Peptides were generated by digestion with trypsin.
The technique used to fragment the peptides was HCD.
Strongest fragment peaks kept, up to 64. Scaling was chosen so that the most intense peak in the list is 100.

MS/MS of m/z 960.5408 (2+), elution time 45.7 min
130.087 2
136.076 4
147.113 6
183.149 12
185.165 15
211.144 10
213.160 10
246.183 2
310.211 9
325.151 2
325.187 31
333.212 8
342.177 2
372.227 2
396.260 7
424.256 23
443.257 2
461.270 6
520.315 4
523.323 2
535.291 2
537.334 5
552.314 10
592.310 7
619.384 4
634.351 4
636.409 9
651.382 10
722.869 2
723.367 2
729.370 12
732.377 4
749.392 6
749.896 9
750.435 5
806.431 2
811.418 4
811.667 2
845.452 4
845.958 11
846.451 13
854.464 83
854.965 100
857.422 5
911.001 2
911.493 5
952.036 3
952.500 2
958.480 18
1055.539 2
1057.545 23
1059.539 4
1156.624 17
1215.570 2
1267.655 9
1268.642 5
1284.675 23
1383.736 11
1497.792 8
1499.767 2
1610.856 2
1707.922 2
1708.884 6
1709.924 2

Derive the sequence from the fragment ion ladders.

Since the precursor at m/z 960.5408 has charge 2+, its neutral mass is 1919.067 Da.

Reading from the C-terminal end, the y series starts at water plus a proton (19.018):
y1 147.113: +128.095 = K
y2 246.183: +99.070 = V
y3 333.212: +87.029 = S
y4 461.270: +128.058 = Q
y5 592.310: +131.040 = M
y6 729.370: +137.060 = H
y7 857.422: +128.052 = Q
y8 958.480: +101.058 = T
y9 1057.545: +99.065 = V
y10 1156.624: +99.079 = V
y11 1284.675: +128.051 = Q
y12 1383.736: +99.061 = V
y13 1497.792: +114.056 = N
y14 1610.856: +113.064 = L/I
y15 1707.922: +97.066 = P
Whole peptide (MH+) minus the last y ion: 212.15 = a gap that may be L/I + V (this step gives no order)

The b ladder begins at 1.007 (a proton) and is read from the N-terminus:
b2 213.160: +212.153 = a gap that may be L/I + V (this step gives no order)
b3 310.211: +97.051 = P
b5 537.334: +227.123 = a gap that may be A + R, or L/I + N, or Q + V (this step gives no order)
b6 636.409: +99.075 = V

Putting the steps together: [212.153]PLNVQVVTQHMQSVK. This is not a full sequence. I and L are not distinguished.

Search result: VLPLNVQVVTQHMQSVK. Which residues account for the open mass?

VL weighs 212.152, for the gap of 212.153.
Total: 1919.066 Da calculated, 1919.067 Da from the precursor.

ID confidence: firm, 99%
Ion assignments: y1-NH3 = 130.09 | y1 = 147.11 | int. LP-CO = 183.15 | a2 = 185.17 | int. LP = 211.14 | b2 = 213.16 | y2 = 246.18 | b3 = 310.21 | int. PLN = 325.19 | y3 = 333.21 | int. NVQ = 342.18 | int. PLNV = 424.26 | y4-H2O = 443.26 | y4 = 461.27 | b5-NH3 = 520.32 | b5 = 537.33 | int. PLNVQ = 552.31 | y5 = 592.31 | b6-NH3 = 619.38 | b6 = 636.41 | int. PLNVQV = 651.38 | y6 = 729.37 | y13++ = 749.39 | y13++ M+1 = 749.90 | y15-H2O++ = 845.45 | y15-NH3++ = 845.96 | y15++ = 854.46 | y15++ M+1 = 854.97 | y7 = 857.42 | y16++ = 911.00 | precursor-NH3++ = 952.04 | y8 = 958.48 | y9 = 1057.55 | y10 = 1156.62 | y11-NH3 = 1267.66 | y11 = 1284.68 | y12 = 1383.74 | y13 = 1497.79 | y14 = 1610.86 | y15 = 1707.92